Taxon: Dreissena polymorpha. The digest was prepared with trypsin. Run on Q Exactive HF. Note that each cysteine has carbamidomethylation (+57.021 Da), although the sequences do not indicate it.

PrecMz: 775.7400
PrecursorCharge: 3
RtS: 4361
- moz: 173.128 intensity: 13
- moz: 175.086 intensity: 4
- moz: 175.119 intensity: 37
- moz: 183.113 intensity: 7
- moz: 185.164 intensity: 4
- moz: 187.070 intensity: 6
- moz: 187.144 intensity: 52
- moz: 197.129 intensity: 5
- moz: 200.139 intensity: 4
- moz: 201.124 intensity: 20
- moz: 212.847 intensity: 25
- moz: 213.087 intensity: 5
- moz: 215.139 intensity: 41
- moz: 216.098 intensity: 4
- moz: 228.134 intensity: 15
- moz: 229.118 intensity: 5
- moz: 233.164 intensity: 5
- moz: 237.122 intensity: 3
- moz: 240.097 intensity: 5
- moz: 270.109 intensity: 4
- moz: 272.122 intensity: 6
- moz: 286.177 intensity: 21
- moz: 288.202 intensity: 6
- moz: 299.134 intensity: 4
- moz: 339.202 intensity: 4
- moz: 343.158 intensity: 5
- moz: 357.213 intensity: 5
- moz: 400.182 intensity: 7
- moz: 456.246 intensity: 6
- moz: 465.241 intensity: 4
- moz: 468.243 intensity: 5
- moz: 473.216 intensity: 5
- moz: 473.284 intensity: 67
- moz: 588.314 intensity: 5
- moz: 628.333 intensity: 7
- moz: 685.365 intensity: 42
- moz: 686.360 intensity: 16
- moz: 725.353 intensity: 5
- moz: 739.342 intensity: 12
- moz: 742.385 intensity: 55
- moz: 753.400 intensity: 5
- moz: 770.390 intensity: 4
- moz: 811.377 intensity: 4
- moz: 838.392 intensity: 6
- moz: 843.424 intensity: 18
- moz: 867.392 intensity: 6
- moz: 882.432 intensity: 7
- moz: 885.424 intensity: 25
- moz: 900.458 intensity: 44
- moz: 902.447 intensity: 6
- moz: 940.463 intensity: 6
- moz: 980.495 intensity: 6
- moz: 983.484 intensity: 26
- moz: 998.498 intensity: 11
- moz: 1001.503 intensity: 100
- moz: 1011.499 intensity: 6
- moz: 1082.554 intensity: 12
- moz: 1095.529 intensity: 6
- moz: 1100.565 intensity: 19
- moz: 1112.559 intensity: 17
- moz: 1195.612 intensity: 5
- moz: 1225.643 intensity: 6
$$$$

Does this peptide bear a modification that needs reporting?
None.

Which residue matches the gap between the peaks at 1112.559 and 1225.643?
It works out to 113.084, which fits leucine or isoleucine (L/I) (residue mass 113.084).

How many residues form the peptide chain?
23 residues in total.

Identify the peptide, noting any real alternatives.
TLAAEQGVDLNLVTGTGPDGQIR
Assignment confidence: very strong

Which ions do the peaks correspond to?
173.13,int(VT-CO)
175.12,y1+
183.11,int(VT-H2O)
187.14,a2+
197.13,b2-H2O+
200.14,int(LN-CO)
201.12,int(VT)
213.09,int(PD)
215.14,b2+
216.10,int(GTG)
228.13,int(LN)
229.12,int(DL)
270.11,int(GPD)
272.12,int(AAE)
286.18,b3+
288.20,y2+
339.20,b4-H2O+
357.21,b4+
400.18,int(AAEQ)
456.25,int(DLNL)
468.24,b5-H2O+
473.28,y4+
588.31,y5+
685.37,y6+
725.35,y7-NH3+
742.39,y7+
843.42,y8+
882.43,y9-H2O+
885.42,b9+
900.46,y9+
980.50,b10-H2O+
983.48,y10-H2O+
1001.50,y10+
1082.55,y11-H2O+
1095.53,b11-NH3+
1100.57,y11+
1112.56,b11+
1225.64,b12+

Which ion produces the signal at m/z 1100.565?
It is y11+ at m/z 1100.565: the last 11 residues (VTGTGPDGQIR), charge 1+.

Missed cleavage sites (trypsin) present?
No.

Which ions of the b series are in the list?
b2, b3, b4, b9, b11 and b12.

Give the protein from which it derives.
Acetyltransferase component of pyruvate dehydrogenase complex (DPMN_022734, A0A9D4SB08), residues 229 to 251 (shared; other genes: 1).